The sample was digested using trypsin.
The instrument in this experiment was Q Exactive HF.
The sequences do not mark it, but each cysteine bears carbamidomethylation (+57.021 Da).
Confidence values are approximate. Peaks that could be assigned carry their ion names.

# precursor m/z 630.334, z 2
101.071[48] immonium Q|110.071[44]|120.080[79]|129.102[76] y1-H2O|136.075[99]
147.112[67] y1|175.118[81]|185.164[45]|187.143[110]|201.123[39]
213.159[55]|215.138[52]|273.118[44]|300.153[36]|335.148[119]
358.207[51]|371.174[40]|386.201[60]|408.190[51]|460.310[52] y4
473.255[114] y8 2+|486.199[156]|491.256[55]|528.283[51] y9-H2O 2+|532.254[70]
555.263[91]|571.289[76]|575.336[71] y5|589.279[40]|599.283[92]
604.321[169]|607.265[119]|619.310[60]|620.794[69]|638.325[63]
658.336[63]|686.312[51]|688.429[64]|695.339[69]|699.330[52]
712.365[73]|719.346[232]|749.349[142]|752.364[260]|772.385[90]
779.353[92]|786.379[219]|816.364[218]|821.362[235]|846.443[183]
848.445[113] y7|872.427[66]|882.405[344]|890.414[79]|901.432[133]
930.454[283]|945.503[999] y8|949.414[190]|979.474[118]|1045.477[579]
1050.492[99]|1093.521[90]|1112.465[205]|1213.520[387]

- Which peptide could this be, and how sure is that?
  1. VSQPCLDLLSK 99%

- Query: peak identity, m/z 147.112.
  m/z 147.112, ion y1, the last residue (K), charge 1+.

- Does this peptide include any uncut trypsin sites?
  None were missed.